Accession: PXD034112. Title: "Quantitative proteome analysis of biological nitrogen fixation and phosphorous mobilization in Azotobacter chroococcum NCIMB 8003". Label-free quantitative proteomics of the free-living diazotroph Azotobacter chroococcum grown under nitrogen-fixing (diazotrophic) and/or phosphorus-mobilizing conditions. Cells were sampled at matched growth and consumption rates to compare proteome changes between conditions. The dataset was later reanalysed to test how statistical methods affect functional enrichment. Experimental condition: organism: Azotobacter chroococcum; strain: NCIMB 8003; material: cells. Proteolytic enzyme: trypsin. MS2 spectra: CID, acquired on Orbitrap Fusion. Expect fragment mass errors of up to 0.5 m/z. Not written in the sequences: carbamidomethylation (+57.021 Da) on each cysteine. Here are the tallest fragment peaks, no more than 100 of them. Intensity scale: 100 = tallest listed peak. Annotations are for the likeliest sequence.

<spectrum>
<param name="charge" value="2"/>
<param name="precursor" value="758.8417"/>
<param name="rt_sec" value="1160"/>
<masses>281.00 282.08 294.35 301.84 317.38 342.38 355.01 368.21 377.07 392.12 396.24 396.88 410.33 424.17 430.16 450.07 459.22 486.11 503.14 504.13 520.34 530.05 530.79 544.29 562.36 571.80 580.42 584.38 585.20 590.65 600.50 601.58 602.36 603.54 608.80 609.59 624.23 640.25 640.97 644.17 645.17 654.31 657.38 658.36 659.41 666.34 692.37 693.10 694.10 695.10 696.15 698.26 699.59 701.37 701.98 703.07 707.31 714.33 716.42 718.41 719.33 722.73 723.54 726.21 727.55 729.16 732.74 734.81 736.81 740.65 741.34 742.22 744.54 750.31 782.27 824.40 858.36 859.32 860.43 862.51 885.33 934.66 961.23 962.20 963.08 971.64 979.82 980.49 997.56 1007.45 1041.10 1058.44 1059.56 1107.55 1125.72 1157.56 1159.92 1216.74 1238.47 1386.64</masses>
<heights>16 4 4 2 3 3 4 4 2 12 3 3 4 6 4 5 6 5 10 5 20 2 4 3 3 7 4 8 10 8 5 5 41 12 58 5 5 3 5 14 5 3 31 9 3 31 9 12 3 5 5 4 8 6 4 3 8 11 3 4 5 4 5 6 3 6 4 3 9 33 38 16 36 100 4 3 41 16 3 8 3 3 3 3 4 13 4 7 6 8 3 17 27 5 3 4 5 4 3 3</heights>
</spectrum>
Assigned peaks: 392.12 (y3), 459.22 (b5), 503.14 (y4-NH3), 520.34 (y4), 608.80 (y11++), 657.38 (y5), 658.36 (y5 isotope), 666.34 (y12++), 693.10 (y13-H2O++), 744.54 (y6), 750.31 (precursor-H2O++), 858.36 (y7), 859.32 (y7 isotope), 971.64 (y8), 980.49 (b10-NH3), 997.56 (b10), 1058.44 (y9), 1107.55 (b11-H2O), 1125.72 (b11), 1216.74 (y11)
Putative peptide: NADGTSLNSHQGCR, 0.99
Formula: C57H93N23O24S; Calculated mass: 1515.6485 Da; Precursor error: +13.4 ppm; Explained intensity: 45%; Residues the ladder does not order: N1-A2, G4-T5, G12-R14